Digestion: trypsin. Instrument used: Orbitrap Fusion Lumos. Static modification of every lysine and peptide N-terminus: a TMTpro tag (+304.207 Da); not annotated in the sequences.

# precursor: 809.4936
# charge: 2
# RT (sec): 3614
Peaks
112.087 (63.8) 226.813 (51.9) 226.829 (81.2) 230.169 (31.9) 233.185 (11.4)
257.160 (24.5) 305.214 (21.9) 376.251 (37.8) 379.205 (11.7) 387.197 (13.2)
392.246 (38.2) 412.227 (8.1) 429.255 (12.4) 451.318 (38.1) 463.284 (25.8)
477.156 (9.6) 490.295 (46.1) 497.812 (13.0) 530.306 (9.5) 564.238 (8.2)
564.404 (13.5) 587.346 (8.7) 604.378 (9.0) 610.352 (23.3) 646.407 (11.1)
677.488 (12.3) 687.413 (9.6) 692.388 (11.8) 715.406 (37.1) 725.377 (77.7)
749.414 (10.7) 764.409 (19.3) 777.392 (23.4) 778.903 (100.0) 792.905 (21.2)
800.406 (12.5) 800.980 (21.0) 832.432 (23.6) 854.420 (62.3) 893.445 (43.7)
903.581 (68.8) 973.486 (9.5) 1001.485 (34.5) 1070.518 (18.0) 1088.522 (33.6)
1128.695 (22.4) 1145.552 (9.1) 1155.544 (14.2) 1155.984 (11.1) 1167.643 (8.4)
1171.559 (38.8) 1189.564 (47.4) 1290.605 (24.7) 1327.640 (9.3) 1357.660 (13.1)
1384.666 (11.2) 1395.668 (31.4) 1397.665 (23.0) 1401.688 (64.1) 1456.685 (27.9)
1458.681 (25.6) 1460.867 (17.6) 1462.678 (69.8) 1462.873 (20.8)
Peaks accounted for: 451.318 = y1 +K, 564.404 = y2 +L, 677.488 = y3 +L, 903.581 = y5 +PE, 1128.695 = y7 +PQ, 376.251 = b1 +A, 490.295 = b2 +N, 587.346 = b3 +P, 715.406 = b4 +Q, 687.413 = a4, 800.980 = parent-NH3 2+, 305.214 = cleaved tag
Candidates, best first:
#1 ANPQPELLK	99%
Chemical formula: C61[13C]14H126N14[15N]4O20 | Mass error: -1.3 ppm | Matched intensity: 19% | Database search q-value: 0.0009 | Residues the ladder does not order: P5-E6